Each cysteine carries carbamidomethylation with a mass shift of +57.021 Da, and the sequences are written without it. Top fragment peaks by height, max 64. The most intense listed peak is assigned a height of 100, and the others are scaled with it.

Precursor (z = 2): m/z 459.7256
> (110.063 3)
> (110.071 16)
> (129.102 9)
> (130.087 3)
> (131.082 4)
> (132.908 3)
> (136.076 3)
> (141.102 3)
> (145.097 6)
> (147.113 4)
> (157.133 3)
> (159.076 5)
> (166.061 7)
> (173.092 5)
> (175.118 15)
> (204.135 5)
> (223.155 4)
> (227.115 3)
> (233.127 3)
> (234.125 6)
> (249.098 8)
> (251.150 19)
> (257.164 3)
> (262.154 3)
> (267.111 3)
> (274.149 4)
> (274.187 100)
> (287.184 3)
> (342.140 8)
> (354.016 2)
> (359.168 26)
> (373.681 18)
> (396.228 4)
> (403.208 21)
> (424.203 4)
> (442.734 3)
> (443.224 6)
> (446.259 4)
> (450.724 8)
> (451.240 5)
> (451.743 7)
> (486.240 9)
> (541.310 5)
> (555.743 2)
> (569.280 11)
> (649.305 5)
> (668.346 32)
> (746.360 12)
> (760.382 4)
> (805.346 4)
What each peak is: 175.118 (y1+); 262.154 (y2+); 486.240 (y4+); 649.305 (y5+); 746.360 (y6+); 373.681 (y6++); 424.203 (y7++); 173.092 (b2+); 145.097 (a2+); 450.724 (parent-H2O++); 110.071 (imm(H)); 136.076 (imm(Y))
Best candidate: ATPYHSSR
ID confidence: secure, 99%
Lower-ranked matches: n/a
Modifications: none | Calculated monoisotopic mass: 917.4355 Da | Precursor mass error: +1.2 ppm | Explained intensity: 23% | Measured neutral mass: 917.437 Da | Residues whose order the peaks leave open: H5-S6

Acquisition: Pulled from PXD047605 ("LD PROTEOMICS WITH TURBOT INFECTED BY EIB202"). The biological material was derived from Scophthalmus maximus. Sample details: material: liver lipid droplets; time: 48 hours post-injection; treatment: PBS injection (control). Proteins were cut into peptides with trypsin. For these measurements the instrument was Q Exactive HF and fragmentation was done by HCD.